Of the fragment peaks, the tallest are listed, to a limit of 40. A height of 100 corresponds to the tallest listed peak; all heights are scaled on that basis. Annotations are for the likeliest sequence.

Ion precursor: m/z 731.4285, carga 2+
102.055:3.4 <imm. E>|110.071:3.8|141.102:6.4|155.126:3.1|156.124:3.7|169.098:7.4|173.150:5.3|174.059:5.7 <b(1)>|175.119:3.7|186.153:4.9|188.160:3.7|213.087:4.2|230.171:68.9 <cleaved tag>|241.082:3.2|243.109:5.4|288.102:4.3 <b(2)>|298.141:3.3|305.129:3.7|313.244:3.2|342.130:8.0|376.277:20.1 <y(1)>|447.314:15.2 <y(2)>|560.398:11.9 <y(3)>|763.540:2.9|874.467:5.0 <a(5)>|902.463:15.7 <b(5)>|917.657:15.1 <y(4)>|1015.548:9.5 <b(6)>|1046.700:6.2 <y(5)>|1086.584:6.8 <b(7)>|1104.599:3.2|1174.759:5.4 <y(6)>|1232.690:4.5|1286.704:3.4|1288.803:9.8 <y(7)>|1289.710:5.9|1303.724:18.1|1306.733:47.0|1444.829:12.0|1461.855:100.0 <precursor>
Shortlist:
1. [+42.0106]-MNQEK[+229.1629]LAK[+229.1629] - 0.99
Mods: acetylation on the N-terminus, a TMT 6/10/11-plex tag on K5 and a TMT 6/10/11-plex tag on K8; Calculated monoisotopic mass: 1460.8427 Da; Precursor mass error: -0.2 ppm; Share of listed intensity explained: 64%; Bond coverage: 7 of 7; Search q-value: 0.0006

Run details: Sample origin: Homo sapiens. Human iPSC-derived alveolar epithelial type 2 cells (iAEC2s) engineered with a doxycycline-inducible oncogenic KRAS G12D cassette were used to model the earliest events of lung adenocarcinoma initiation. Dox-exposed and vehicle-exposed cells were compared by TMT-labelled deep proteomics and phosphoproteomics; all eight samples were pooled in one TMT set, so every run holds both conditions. Sample conditions: strain: iPSC line with NKX2-1 GFP and SFTPC tdTomato reporters; material: iPSC-derived alveolar epithelial type 2 cells; genotype: doxycycline-inducible KRAS G12D in AAVS1; extract: whole proteome; tmt mix: doxycycline vs vehicle. Cleaved with trypsin. Instrument used: Q Exactive HF-X. Fragment m/z values are singly charged equivalents where a charge could be assigned, and as recorded otherwise.